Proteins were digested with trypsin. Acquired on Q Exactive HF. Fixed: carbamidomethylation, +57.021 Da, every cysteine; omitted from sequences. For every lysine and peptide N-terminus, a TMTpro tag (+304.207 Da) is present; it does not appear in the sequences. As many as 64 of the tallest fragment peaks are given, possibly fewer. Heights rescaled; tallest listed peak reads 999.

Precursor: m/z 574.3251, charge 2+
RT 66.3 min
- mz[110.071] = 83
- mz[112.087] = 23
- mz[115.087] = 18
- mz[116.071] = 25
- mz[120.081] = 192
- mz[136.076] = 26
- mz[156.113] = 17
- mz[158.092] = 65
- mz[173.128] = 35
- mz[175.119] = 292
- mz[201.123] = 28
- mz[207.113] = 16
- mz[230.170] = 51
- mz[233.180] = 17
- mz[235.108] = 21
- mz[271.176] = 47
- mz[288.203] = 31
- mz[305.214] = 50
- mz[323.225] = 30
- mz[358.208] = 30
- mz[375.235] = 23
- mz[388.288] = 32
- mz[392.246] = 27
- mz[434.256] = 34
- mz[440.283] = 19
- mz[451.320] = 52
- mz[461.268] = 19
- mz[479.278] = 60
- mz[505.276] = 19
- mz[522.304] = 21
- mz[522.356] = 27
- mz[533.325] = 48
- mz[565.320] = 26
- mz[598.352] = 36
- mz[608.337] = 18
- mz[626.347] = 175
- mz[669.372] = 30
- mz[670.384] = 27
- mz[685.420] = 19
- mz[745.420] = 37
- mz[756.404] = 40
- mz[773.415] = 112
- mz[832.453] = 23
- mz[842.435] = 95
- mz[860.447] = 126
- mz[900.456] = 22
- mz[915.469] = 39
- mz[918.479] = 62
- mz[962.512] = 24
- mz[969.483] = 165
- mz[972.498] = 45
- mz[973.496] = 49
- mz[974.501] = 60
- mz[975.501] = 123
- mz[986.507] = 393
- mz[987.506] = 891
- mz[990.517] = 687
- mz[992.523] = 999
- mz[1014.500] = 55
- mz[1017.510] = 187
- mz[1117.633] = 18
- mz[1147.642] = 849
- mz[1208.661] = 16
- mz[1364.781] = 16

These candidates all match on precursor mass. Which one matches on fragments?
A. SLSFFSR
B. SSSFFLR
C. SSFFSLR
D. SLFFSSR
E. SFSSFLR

C, sequence SSFFSLR. Count the b and y ions that match: 3 for A, 7 for B, 11 for C, 3 for D and 7 for E.

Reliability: 99%
Identified fragments: 112.087 immonium R-NH3, 120.081 immonium F, 158.092 y1-NH3, 175.119 y1, 271.176 y2-NH3, 288.203 y2, 305.214 tag ion, 358.208 y3-NH3, 375.235 y3, 392.246 b1, 461.268 b2-H2O, 479.278 b2, 505.276 y4-NH3, 522.304 y4, 565.320 p-H2O^2, 598.352 a3, 608.337 b3-H2O, 626.347 b3, 669.372 y5, 745.420 a4, 756.404 y6, 773.415 b4, 832.453 a5, 842.435 b5-H2O, 860.447 b5, 1147.642 p